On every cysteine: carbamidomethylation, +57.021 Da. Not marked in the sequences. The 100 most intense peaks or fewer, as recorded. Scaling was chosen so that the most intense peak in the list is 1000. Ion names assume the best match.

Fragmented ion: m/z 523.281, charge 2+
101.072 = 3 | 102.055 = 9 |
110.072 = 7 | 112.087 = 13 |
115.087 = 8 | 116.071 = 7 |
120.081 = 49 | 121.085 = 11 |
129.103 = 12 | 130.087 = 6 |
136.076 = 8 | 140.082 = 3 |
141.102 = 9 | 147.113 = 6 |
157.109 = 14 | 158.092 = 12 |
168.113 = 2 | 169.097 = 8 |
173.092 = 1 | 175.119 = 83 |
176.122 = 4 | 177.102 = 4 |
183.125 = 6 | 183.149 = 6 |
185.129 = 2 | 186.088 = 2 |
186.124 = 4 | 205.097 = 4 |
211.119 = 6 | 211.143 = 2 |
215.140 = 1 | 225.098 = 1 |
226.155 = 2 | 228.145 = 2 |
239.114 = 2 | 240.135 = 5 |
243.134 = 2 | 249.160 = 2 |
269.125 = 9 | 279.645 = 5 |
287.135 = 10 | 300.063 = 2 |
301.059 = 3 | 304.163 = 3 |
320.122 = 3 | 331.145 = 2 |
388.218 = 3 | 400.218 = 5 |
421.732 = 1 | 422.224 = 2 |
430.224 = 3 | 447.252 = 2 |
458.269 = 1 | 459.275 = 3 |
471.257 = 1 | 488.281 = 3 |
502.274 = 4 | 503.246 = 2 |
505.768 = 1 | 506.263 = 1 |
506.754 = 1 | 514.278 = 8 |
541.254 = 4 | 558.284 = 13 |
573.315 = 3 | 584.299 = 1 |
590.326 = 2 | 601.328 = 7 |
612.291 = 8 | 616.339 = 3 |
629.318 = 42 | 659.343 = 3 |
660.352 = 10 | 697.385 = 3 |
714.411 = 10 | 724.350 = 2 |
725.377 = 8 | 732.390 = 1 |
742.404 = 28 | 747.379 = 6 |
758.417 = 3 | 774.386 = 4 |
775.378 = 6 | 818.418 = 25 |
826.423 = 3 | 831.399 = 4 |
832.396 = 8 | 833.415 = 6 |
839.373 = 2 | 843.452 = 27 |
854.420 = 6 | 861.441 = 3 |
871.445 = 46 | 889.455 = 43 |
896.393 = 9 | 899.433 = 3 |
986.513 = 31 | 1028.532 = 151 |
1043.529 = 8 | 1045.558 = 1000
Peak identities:
ion	m/z
y1 +R	175.119
y2 +E	304.163
y4 +AL	488.281
y5 +Q	616.339
y6 +M	747.379
y7 +A	818.418
y8 +A	889.455
b2 +RA	228.145
b4 +AM	430.224
b5 +Q	558.284
b5++	279.645
b6 +A	629.318
b7 +L	742.404
b8 +E	871.445
y1-H2O	157.109
y1-NH3	158.092
y2-NH3	287.135
y3-NH3	400.218
y4-NH3	471.257
b2-NH3	211.119
b5-NH3	541.254
b6-NH3	612.291
b7-NH3	725.377
b8-NH3	854.420
a7	714.411
a8	843.452
precursor-H2O++	514.278
precursor	1045.558
imm(Q)	101.072
imm(E)	102.055
imm(R-NH3)	112.087
y1 13C	176.122
Peptide: RAAMQALER
Conf.: very high
Mods: none
Formula: C42H76N16O13S
Calculated monoisotopic mass: 1044.5498 Da
Matched intensity: 75%
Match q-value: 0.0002

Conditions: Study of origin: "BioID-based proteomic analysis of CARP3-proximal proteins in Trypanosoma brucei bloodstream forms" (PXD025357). Sample source (organism): Trypanosoma brucei. The sample: material: cells; time: bloodstream form. Peptides were generated by digestion with trypsin. The experiment used Q Exactive as its mass spectrometer. Fragments with a clear isotope pattern were recalculated as singly charged ions.